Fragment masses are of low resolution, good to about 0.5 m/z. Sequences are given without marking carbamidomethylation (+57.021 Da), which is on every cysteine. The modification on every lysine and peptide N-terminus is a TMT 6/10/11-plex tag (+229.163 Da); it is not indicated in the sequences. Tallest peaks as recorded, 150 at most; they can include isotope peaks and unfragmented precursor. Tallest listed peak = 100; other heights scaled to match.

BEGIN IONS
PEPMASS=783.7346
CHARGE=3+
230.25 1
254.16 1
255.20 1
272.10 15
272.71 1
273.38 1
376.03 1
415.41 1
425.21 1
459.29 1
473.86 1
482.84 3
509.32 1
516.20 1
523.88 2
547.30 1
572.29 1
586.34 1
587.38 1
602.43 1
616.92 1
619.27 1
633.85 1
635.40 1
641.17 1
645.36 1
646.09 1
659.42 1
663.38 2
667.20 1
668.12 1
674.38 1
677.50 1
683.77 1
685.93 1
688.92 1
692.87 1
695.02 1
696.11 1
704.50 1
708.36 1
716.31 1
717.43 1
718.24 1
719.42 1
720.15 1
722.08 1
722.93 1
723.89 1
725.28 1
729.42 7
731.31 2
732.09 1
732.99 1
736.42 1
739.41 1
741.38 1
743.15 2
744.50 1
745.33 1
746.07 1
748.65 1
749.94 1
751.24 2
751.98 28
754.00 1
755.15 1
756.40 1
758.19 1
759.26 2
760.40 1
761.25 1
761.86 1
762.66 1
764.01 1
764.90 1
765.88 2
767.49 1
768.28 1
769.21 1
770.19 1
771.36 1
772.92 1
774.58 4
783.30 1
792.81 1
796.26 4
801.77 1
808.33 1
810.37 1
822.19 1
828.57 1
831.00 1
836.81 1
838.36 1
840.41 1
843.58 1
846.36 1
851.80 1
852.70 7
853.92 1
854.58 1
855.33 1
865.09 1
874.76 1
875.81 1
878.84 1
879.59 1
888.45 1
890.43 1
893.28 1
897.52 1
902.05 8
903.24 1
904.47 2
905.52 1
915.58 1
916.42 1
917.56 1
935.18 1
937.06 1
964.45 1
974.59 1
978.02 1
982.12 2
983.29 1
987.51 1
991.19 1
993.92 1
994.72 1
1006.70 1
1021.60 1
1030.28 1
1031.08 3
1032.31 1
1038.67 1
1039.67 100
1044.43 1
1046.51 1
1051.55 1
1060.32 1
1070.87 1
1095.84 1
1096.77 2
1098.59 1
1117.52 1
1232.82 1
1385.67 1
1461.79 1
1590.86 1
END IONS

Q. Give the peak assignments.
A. 272.10 (y2), 523.88 (b5 2+), 731.31 (b8 2+), 796.26 (b9 2+), 852.70 (b10 2+), 902.05 (b11 2+), 1039.67 (b13 2+), 751.24 (y12-H2O 2+)

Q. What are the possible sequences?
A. EKNSEWTQELVCDPR (prob. 99%)

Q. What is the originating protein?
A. Mitochondrial import inner membrane translocase subunit TIM54 (TIM54, P47045), residues 444 to 458.